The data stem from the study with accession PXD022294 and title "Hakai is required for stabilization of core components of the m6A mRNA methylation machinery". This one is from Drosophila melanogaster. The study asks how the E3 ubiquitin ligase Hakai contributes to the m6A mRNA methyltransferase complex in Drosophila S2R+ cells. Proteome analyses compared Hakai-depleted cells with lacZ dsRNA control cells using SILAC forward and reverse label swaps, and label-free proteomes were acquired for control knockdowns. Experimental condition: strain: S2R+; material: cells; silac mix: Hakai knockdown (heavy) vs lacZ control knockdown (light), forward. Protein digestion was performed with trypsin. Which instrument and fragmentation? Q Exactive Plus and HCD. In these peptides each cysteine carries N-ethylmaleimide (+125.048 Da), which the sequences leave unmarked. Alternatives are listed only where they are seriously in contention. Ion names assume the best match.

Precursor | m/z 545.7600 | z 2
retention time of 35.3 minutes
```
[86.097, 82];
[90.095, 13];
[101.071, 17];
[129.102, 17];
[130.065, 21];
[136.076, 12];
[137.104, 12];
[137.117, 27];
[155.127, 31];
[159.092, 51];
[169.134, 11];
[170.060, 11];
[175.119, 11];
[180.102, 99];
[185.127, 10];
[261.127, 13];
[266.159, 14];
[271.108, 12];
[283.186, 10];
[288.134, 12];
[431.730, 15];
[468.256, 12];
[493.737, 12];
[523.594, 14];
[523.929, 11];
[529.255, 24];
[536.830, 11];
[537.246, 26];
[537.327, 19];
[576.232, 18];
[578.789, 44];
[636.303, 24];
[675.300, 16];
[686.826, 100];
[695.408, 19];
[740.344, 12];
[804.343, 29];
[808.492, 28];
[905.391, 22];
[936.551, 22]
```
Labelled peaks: none made
Potential peptides: unassigned
Observed mass: 1089.505 Da